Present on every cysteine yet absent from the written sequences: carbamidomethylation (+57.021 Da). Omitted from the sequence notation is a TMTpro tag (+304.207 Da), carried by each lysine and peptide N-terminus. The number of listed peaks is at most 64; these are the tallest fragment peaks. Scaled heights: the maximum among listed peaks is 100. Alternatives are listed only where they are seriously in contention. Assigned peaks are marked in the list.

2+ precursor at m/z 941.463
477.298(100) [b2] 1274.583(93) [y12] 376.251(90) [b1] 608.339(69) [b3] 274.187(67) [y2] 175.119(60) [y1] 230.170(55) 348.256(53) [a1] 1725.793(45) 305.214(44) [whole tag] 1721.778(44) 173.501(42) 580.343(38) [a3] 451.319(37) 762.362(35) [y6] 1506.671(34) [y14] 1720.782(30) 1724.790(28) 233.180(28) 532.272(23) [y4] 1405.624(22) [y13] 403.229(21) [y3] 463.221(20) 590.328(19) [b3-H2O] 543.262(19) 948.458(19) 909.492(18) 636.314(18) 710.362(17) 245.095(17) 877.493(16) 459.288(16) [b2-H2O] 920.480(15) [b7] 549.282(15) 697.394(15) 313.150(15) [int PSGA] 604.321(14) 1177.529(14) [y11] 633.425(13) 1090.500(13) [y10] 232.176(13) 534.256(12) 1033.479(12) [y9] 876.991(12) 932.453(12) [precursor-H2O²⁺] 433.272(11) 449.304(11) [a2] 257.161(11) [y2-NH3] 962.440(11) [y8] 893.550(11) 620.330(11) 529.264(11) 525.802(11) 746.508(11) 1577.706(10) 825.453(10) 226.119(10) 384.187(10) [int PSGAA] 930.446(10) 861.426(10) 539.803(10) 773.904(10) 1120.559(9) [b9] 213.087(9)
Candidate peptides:
1) ATMPSGAAETEEEVR (very strong)
Modifications: only the fixed ones
Explained intensity: 57%
Backbone bonds with an ion: 12 of 14
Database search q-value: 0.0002
Protein match: Rho guanine nucleotide exchange factor 28 (Arhgef28, P0C6P5)
Species: Rattus norvegicus

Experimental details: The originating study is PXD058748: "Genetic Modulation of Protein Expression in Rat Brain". The sample was obtained from Rattus norvegicus. Recorded for this sample: material: whole brain. enzyme=trypsin. Instrument = Orbitrap Fusion; fragmentation = HCD.